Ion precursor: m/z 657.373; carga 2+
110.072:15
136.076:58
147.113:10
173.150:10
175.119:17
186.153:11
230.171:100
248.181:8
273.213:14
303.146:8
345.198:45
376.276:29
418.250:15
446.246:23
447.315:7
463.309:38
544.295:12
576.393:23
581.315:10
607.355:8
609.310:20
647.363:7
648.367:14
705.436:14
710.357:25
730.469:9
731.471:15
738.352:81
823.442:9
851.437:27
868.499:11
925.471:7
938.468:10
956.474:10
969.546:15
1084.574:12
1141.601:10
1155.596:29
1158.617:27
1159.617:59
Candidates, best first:
#1 [+229.1629]-DTYEISK[+229.1629] - 99%
Mods: a TMT 6/10/11-plex tag on the N-terminus and a TMT 6/10/11-plex tag on K7; Theoretical neutral mass: 1312.7280 Da; Explained intensity: 65%; Bond coverage: 6 of 6; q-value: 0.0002; Taxon: Drosophila melanogaster; Order not fixed by the main ion series: none
Peak identities:
376.276,y1
463.309,y2
576.393,y3
705.436,y4
868.499,y5
969.546,y6
345.198,b1
446.246,b2
609.310,b3
738.352,b4
851.437,b5
938.468,b6
418.250,a2
581.315,a3
710.357,a4
823.442,a5
648.367,precursor-H2O 2+
136.076,imm Y
230.171,tag ion

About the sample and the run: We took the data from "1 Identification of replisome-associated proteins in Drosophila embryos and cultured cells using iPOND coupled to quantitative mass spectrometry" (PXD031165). The biological source of the sample is Drosophila melanogaster. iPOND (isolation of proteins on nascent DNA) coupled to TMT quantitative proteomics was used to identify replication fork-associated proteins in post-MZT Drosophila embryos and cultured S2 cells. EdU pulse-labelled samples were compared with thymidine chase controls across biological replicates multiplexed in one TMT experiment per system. Conditions of this sample: extract: iPOND streptavidin pull-down of EdU-labelled nascent chromatin; multiplexed conditions: EdU pulse and thymidine chase replicates. Peptides were generated by digestion with trypsin. Note that fragmentation was by HCD.